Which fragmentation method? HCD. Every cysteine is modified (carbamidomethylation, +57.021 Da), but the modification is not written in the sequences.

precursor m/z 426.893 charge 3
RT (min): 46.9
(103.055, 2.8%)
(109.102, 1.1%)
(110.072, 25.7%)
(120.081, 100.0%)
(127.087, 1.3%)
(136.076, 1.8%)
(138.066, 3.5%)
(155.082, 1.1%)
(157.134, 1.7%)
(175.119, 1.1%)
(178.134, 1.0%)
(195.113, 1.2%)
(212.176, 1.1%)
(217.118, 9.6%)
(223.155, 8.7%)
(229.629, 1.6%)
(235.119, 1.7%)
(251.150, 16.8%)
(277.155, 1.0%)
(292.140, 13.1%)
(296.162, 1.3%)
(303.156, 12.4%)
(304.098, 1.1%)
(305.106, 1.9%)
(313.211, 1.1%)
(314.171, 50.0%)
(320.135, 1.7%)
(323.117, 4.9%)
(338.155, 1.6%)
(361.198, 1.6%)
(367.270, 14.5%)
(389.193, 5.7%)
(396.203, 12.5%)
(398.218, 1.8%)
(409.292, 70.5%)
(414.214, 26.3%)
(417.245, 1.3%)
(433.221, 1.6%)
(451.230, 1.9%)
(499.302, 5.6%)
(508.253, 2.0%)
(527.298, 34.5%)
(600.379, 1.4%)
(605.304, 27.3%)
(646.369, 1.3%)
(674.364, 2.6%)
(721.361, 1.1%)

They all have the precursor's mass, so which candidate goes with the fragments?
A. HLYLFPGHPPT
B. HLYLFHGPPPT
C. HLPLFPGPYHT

A; HLYLFPGHPPT. b and y ions with a match: 10 for A, 8 for B and 1 for C.

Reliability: 0.99
Fragment assignments:
imm. H 110.072
imm. F 120.081
PG-CO internal 127.087
imm. Y 136.076
PG internal 155.082
PP internal 195.113
y2 217.118
a2 223.155
HP internal 235.119
b2 251.150
LY internal 277.155
PGH internal 292.140
y3-H2O 296.162
y6++ 303.156
y3 314.171
PGHP internal 389.193
b3-H2O 396.203
b3 414.214
y4-H2O 433.221
y4 451.230
a4 499.302
y5 508.253
b4 527.298
y6 605.304
a5 646.369
b5 674.364